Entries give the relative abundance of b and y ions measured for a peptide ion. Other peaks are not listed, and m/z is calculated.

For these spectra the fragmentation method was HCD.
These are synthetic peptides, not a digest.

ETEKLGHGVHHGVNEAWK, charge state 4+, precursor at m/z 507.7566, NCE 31
147.113  0.64 (y(1))
231.098  0.04 (b(2))
333.192  0.43 (y(2))
398.203  0.03 (b(7)^2)
404.229  0.23 (y(3))
428.214  0.05 (b(12)^3)
457.562  0.25 (y(12)^3)
470.735  0.82 (y(8)^2)
476.569  0.10 (y(13)^3)
488.235  0.04 (b(4))
499.252  1.00 (b(14)^3)
514.264  0.22 (y(14)^3)
533.272  0.23 (y(4))
539.265  0.19 (y(9)^2)
542.266  0.06 (b(15)^3)
544.778  0.12 (b(10)^2)
556.962  0.29 (y(15)^3)
588.799  0.06 (y(10)^2)
599.976  0.16 (y(16)^3)
601.319  0.05 (b(5))
617.310  0.67 (y(11)^2)
627.971  0.04 (b(17)^3)
633.659  0.25 (y(17)^3)
647.315  0.67 (y(5))
685.839  0.13 (y(12)^2)
714.350  0.29 (y(13)^2)
746.383  0.20 (y(6))
748.374  0.04 (b(14)^2)
770.892  0.17 (y(14)^2)
795.400  0.10 (b(7))
803.405  0.75 (y(7))
812.895  0.05 (b(15)^2)
848.414  0.06 (b(16)^2)
940.464  0.13 (y(8))

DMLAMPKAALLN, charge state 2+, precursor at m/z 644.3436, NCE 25
133.061  0.39 (y(1))
246.145  0.29 (y(2))
247.075  0.86 (b(2))
359.229  0.03 (y(3))
360.159  0.85 (b(3))
429.249  0.02 (y(8)^2)
431.196  1.00 (b(4))
465.233  0.08 (b(9)^2)
521.775  0.16 (b(10)^2)
562.236  0.33 (b(5))
578.317  0.22 (b(11)^2)
586.830  0.03 (y(11)^2)
726.451  0.99 (y(7))
857.491  0.38 (y(8))
928.528  0.53 (y(9))
929.458  0.34 (b(9))
1041.613  0.19 (y(10))
1042.542  0.87 (b(10))
1155.626  0.12 (b(11))

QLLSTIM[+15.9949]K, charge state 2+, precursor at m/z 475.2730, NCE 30
147.113  0.44 (y(1))
242.150  0.26 (b(2))
294.148  0.56 (y(2))
298.160  0.02 (y(5)^2)
354.702  0.12 (y(6)^2)
355.234  0.06 (b(3))
407.232  0.31 (y(3))
508.280  0.39 (y(4))
595.312  1.00 (y(5))
708.396  0.65 (y(6))

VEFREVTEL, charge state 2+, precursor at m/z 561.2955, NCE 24
132.102  0.42 (y(1))
229.118  0.50 (b(2))
261.145  0.20 (y(2))
362.192  0.26 (y(3))
376.187  0.02 (b(3))
380.703  0.03 (b(6)^2)
431.227  0.13 (b(7)^2)
495.748  0.52 (b(8)^2)
532.288  0.06 (b(4))
661.330  0.08 (b(5))
746.404  0.06 (y(6))
760.399  0.64 (b(6))
861.446  0.81 (b(7))
893.473  0.68 (y(7))
990.489  1.00 (b(8))
1022.515  0.17 (y(8))